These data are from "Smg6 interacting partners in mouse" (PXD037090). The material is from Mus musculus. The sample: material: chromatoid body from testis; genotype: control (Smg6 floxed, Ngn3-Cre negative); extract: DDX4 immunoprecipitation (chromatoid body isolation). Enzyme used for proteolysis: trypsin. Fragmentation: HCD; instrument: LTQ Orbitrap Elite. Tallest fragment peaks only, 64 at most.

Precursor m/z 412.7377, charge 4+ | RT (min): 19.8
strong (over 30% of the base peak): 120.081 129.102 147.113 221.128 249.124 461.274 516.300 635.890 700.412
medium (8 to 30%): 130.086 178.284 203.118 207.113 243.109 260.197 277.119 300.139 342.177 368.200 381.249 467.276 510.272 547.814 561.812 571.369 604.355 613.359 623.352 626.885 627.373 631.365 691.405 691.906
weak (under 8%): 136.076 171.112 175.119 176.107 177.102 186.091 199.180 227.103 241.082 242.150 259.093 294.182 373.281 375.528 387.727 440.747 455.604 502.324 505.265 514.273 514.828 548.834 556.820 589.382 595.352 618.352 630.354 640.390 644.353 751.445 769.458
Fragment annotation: 120.081 is immonium F | 129.102 is y1-H2O | 130.086 is y1-NH3 | 147.113 is y1 | 221.128 is a2 | 241.082 is internal EE-H2O | 249.124 is b2 | 259.093 is internal EE | 260.197 is y2 | 277.119 is internal FE | 373.281 is y3 | 381.249 is y9 3+ | 467.276 is y11 3+ | 502.324 is y4 | 514.828 is y8 2+ | 516.300 is y12 3+ | 571.369 is y9 2+ | 613.359 is y5-H2O | 626.885 is y10-H2O 2+ | 627.373 is y10-NH3 2+ | 631.365 is y5 | 635.890 is y10 2+ | 691.405 is y11-H2O 2+ | 691.906 is y11-H2O 2+ 13C | 700.412 is y11 2+
Interpretation: TFEELRLKEELLK
How sure: 99%
Elemental formula: C75H126N18O23; Calculated mass: 1646.9243 Da; Mass error: -1.6 ppm; Share of listed intensity explained: 64%; Protein match: ATP-dependent RNA helicase DDX25 (Ddx25, Q9QY15); Location: 99-111; Organism: Mus musculus; Precursor neutral mass: 1646.922 Da